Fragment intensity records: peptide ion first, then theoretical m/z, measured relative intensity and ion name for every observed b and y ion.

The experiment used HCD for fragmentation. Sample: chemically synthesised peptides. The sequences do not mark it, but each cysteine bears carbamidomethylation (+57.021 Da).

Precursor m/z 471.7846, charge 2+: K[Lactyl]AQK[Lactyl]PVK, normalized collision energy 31
• 147.113   0.865 y1
• 246.181   0.141 y2
• 272.160   0.617 b2
• 300.671   0.072 b4²⁺
• 336.208   0.058 y5²⁺
• 343.234   1.000 y3
• 349.198   0.208 b5²⁺
• 400.219   0.426 b3
• 543.350   0.372 y4
• 600.335   0.429 b4
• 671.409   0.536 y5
• 742.446   0.747 y6

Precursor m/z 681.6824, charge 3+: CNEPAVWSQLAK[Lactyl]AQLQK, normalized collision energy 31
• 138.089   0.024 y2²⁺
• 147.113   0.444 y1
• 275.081   0.003 b2
• 275.171   0.279 y2
• 294.179   0.026 y5²⁺
• 388.255   0.438 y3
• 394.237   0.146 y6²⁺
• 429.756   0.119 y7²⁺
• 486.298   0.069 y8²⁺
• 516.314   0.327 y4
• 550.327   0.006 y9²⁺
• 587.351   0.729 y5
• 593.843   0.008 y10²⁺
• 764.367   0.011 b13²⁺
• 787.467   0.739 y6
• 820.462   0.012 y14²⁺
• 858.504   1.000 y7
• 884.938   0.004 b15²⁺
• 884.983   0.006 y15²⁺
• 971.588   0.274 y8
• 1099.647   0.023 y9
• 1186.679   0.012 y10

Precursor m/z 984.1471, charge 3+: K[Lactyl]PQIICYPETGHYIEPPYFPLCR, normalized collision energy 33
• 175.119   0.756 y1
• 298.176   0.771 b2
• 426.235   1.000 b3
• 539.319   0.488 b4
• 652.403   0.203 b5

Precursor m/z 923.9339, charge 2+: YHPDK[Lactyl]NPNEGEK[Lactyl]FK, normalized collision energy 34
• 147.113   0.126 y1
• 294.181   0.079 y2
• 301.130   1.000 b2
• 494.297   0.086 y3
• 680.361   0.089 y5
• 1020.500   0.278 y8
• 1546.738   0.073 y12

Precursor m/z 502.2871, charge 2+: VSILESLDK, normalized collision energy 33
• 147.113   0.100 y1
• 187.108   0.300 b2
• 262.140   0.227 y2
• 300.192   0.052 b3
• 352.695   0.012 y6²⁺
• 375.224   0.134 y3
• 409.237   0.008 y7²⁺
• 413.276   0.009 b4
• 462.256   0.432 y4
• 591.298   0.504 y5
• 704.383   1.000 y6
• 817.467   0.533 y7
• 904.499   0.785 y8

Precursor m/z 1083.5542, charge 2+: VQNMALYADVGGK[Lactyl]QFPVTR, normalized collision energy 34
• 175.119   0.640 y1
• 228.134   0.854 b2
• 276.167   0.169 y2
• 342.177   0.836 b3
• 375.235   0.142 y3
• 472.288   1.000 y4
• 473.218   0.127 b4
• 544.255   0.130 b5
• 619.356   0.287 y5
• 747.415   0.183 y6
• 891.439   0.094 b8
• 1004.552   0.247 y8
• 1061.574   0.852 y9
• 1160.642   0.827 y10
• 1275.669   0.458 y11
• 1346.706   0.747 y12
• 1509.770   0.643 y13
• 1622.854   0.287 y14
• 1693.891   0.139 y15

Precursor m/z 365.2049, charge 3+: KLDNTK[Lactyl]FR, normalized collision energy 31
• 161.597   0.036 y2²⁺
• 175.119   0.254 y1
• 242.186   0.022 b2
• 261.655   0.027 y3²⁺
• 286.656   0.001 b5²⁺
• 312.179   0.019 y4²⁺
• 322.187   1.000 y2
• 357.213   0.092 b3
• 369.201   0.012 y5²⁺
• 386.714   0.006 b6²⁺
• 426.714   0.004 y6²⁺
• 471.256   0.073 b4
• 483.256   0.003 y7²⁺
• 522.303   0.295 y3
• 572.304   0.112 b5
• 623.351   0.018 y4
• 737.394   0.003 y5
• 772.420   0.022 b6

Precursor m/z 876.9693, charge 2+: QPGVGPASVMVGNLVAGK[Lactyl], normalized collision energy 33
• 283.140   0.078 b3
• 382.208   0.094 b4
• 530.297   0.062 y10²⁺
• 536.283   0.679 b6
• 607.320   0.462 b7
• 1059.587   1.000 y10

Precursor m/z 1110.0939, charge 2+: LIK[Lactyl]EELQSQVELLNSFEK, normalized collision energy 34
• 147.113   0.388 y1
• 227.175   0.279 b2
• 276.155   0.212 y2
• 423.224   0.208 y3
• 427.292   0.936 b3
• 510.256   0.535 y4
• 556.334   0.238 b4
• 624.299   1.000 y5
• 685.364   0.371 b11²⁺
• 685.377   0.371 b5
• 737.383   0.684 y6
• 850.467   0.668 y7
• 979.509   0.784 y8
• 1053.552   0.140 y17²⁺
• 1078.578   0.358 y9
• 1206.636   0.180 y10
• 1293.668   0.729 y11
• 1421.727   0.318 y12
• 1534.811   0.275 y13
• 1792.896   0.128 y15

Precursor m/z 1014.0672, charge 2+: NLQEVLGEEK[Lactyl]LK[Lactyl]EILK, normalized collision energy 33
• 147.113   0.257 y1
• 228.134   0.335 b2
• 260.197   0.184 y2
• 356.193   0.601 b3
• 373.281   0.127 y3
• 485.235   0.617 b4
• 502.324   0.239 y4
• 584.304   0.239 b5
• 697.388   0.073 b6
• 702.440   0.364 y5
• 754.409   0.067 b7
• 815.524   0.191 y6
• 1015.640   0.185 y7
• 1144.682   0.218 y8
• 1273.725   0.168 y9
• 1330.746   1.000 y10
• 1443.830   0.612 y11
• 1542.899   0.184 y12
• 1671.942   0.129 y13

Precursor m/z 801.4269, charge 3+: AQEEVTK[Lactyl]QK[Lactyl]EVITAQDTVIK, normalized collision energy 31
• 147.113   0.190 y1
• 200.103   0.579 b2
• 260.197   0.113 y2
• 329.146   0.207 b3
• 352.203   0.025 y6²⁺
• 359.265   0.029 y3
• 438.245   0.015 y8²⁺
• 458.188   0.569 b4
• 460.313   0.114 y4
• 494.787   0.017 y9²⁺
• 557.257   0.540 b5
• 575.340   0.077 y5
• 593.801   0.167 b9²⁺
• 703.398   0.203 y6
• 707.857   0.024 b11²⁺
• 774.436   0.559 y7
• 872.988   0.012 y14²⁺
• 875.483   1.000 y8
• 986.479   0.153 b8
• 988.567   0.607 y9
• 1037.568   0.010 y17²⁺
• 1087.636   0.261 y10
• 1186.595   0.119 b9
• 1216.678   0.081 y11
• 1315.638   0.013 b10
• 1414.706   0.012 b11
• 1416.794   0.145 y12
• 1544.853   0.021 y13

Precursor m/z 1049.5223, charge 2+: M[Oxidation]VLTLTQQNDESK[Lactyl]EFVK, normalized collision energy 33
• 147.113   1.000 y1
• 246.181   0.221 y2
• 247.111   0.979 b2
• 360.195   0.783 b3
• 393.250   0.422 y3
• 461.243   0.245 b4
• 522.292   0.224 y4
• 938.483   0.264 y7
• 1167.553   0.253 y9
• 1295.611   0.239 y10

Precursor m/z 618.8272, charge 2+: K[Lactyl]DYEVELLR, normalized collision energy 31
• 175.119   1.000 y1
• 288.203   0.306 y2
• 316.150   0.802 b2
• 401.287   0.211 y3
• 418.687   0.016 b6²⁺
• 461.256   0.148 y7²⁺
• 479.214   0.416 b3
• 530.330   0.396 y4
• 629.398   0.688 y5
• 758.441   0.641 y6
• 921.504   0.945 y7
• 1036.531   0.622 y8
• 1062.535   0.005 b8